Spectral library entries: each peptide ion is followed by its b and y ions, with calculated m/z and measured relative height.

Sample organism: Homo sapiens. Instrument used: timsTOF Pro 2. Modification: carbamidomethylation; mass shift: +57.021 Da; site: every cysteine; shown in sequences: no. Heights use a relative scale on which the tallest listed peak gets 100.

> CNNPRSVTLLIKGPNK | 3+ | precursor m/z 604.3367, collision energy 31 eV
	[261.156,10] y2
	[272.166,16] y5(2+)
	[275.081,22] b2
	[321.642,16] b5(2+)
	[328.708,29] y6(2+)
	[358.208,12] y3
	[365.158,28] b6(2+)
	[385.250,34] y7(2+)
	[389.124,28] b3
	[414.693,15] b7(2+)
	[415.230,62] y4
	[441.792,21] y8(2+)
	[465.217,41] b8(2+)
	[492.316,41] y9(2+)
	[521.759,46] b9(2+)
	[541.850,11] y10(2+)
	[543.325,96] y5
	[578.301,41] b10(2+)
	[634.843,12] b11(2+)
	[642.278,8] b5
	[656.409,92] y6
	[663.417,22] y12(2+)
	[711.943,52] y13(2+)
	[727.401,12] b13(2+)
	[729.310,21] b6
	[768.965,63] y14(2+)
	[769.493,100] y7
	[775.927,7] b14(2+)
	[825.986,11] y15(2+)
	[828.378,28] b7
	[832.949,17] b15(2+)
	[882.577,28] y8
	[929.426,38] b8
	[983.625,23] y9
	[1042.510,29] b9
	[1082.693,5] y10
	[1155.594,25] b10
	[1169.725,5] y11
	[1268.678,3] b11
	[1396.773,6] b12

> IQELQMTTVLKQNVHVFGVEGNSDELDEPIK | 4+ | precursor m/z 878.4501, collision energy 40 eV
	[242.150,56] b2
	[371.193,54] b3
	[484.277,35] b4
	[523.256,26] y9(2+)
	[612.335,47] b5
	[751.354,51] y14(2+)
	[764.414,32] b13(2+)
	[844.423,42] b7
	[874.423,52] y16(2+)
	[945.471,56] b8
	[958.473,30] y8
	[992.487,100] y18(2+)
	[1045.505,33] y9
	[1159.548,34] y10

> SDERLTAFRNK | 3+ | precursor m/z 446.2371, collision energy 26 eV
	[417.257,56] y3
	[488.210,53] b4
	[503.301,100] y8(2+)
	[564.325,53] y4
	[567.823,93] y9(2+)
	[601.294,33] b5
	[625.336,86] y10(2+)
	[635.362,94] y5
	[736.410,70] y6
	[773.379,53] b7
	[849.494,55] y7

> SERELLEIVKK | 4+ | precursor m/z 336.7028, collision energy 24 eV
	[373.183,75] b3
	[374.276,72] y3
	[487.360,100] y4
	[615.310,44] b5
	[616.403,78] y5

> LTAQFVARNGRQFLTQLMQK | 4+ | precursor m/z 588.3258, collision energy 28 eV
	[406.212,56] y3
	[414.235,62] b4
	[501.280,66] b9(2+)
	[519.296,42] y4
	[647.354,83] y5
	[675.372,100] y11(2+)
	[731.409,82] b7
	[748.402,55] y6
	[810.444,69] y13(2+)
	[916.500,56] b16(2+)

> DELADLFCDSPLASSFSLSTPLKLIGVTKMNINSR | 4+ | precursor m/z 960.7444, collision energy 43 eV
	[245.077,93] b2
	[358.161,92] b3
	[429.198,55] b4
	[489.278,100] y4
	[544.225,81] b5
	[963.504,52] y8
	[1119.594,75] y10
	[1153.649,8] y21(2+)
	[1197.165,93] y22(2+)
	[1345.762,67] y12
	[1489.757,40] b28(2+)
	[1518.797,90] y28(2+)

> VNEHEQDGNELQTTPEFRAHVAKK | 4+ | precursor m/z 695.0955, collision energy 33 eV
	[275.208,35] y2
	[346.245,37] y3
	[480.220,28] b4
	[512.210,62] b9(2+)
	[543.314,41] y9(2+)
	[576.731,60] b10(2+)
	[591.841,56] y10(2+)
	[609.263,38] b5
	[633.273,47] b11(2+)
	[642.365,46] y11(2+)
	[692.888,48] y12(2+)
	[697.303,34] b12(2+)
	[737.321,36] b6
	[747.826,33] b13(2+)
	[756.918,42] y13(2+)
	[813.460,59] y14(2+)
	[852.348,100] b7
	[877.981,47] y15(2+)
	[909.370,27] b8
	[935.003,43] y16(2+)
	[956.579,26] y8
	[1023.413,20] b9
	[1152.455,44] b10
	[1182.674,36] y10
	[1283.722,28] y11

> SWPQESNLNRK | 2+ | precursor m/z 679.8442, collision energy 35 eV
	[274.119,93] b2
	[303.214,100] y2
	[644.384,50] y5
	[731.416,32] y6
	[860.458,86] y7
	[988.517,94] y8
	[1085.570,57] y9

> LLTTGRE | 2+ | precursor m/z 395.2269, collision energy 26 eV
	[304.162,27] y2
	[361.183,32] y3
	[462.231,55] y4
	[563.278,100] y5
	[676.362,100] y6

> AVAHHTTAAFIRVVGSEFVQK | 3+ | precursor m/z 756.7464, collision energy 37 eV
	[275.171,79] y2
	[374.240,67] y3
	[379.209,55] b4
	[516.268,56] b5
	[521.308,27] y4
	[574.825,67] y10(2+)
	[617.315,35] b6
	[638.849,55] b12(2+)
	[688.383,86] b13(2+)
	[704.901,100] y12(2+)
	[718.363,45] b7
	[737.383,48] y6
	[740.420,37] y13(2+)
	[775.938,44] y14(2+)
	[789.400,28] b8
	[794.404,47] y7
	[874.466,59] b17(2+)
	[876.986,91] y16(2+)
	[893.473,59] y8
	[945.515,68] y17(2+)
	[948.000,48] b18(2+)
	[997.534,29] b19(2+)
	[1007.506,27] b10
	[1014.045,40] y18(2+)
	[1049.563,13] y19(2+)
	[1061.563,38] b20(2+)
	[1474.828,44] b14

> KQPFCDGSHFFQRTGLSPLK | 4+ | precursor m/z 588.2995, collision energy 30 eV
	[357.250,100] y3
	[444.282,22] y4
	[573.835,76] y10(2+)
	[614.387,47] y6
	[647.369,75] y11(2+)
	[715.899,51] y12(2+)
	[759.415,24] y13(2+)
	[776.340,19] b6
	[787.926,49] y14(2+)
	[845.439,73] y15(2+)
	[925.454,40] y16(2+)
	[953.954,16] b16(2+)
	[997.471,57] b17(2+)
	[998.989,52] y17(2+)
	[999.595,50] y9
	[1293.731,48] y11

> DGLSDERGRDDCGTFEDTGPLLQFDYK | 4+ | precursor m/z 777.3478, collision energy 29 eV
	[350.669,78] y5(2+)
	[425.203,42] y3
	[512.279,58] y8(2+)
	[540.790,47] y9(2+)
	[551.250,67] b10(2+)
	[572.271,43] y4
	[591.314,59] y10(2+)
	[688.778,36] b12(2+)
	[700.330,64] y5
	[713.348,57] y12(2+)
	[767.813,43] b14(2+)
	[773.342,82] b7
	[813.414,28] y6
	[841.347,39] b15(2+)
	[905.868,71] b16(2+)
	[926.498,44] y7
	[963.382,33] b17(2+)
	[1013.906,35] b18(2+)
	[1023.551,70] y8
	[1042.417,100] b19(2+)
	[1080.572,50] y9
	[1139.010,51] y19(2+)
	[1147.485,70] b21(2+)
	[1181.620,47] y10
	[1204.027,18] b22(2+)
	[1296.647,21] y11

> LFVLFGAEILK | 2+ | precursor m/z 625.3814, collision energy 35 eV
	[260.197,44] y2
	[261.160,27] b2
	[360.228,37] b3
	[373.281,27] y3
	[473.312,46] b4
	[502.324,58] y4
	[573.361,100] y5
	[630.382,42] y6
	[777.451,78] y7
	[890.535,84] y8
	[989.603,58] y9
	[990.566,33] b9
	[1136.671,20] y10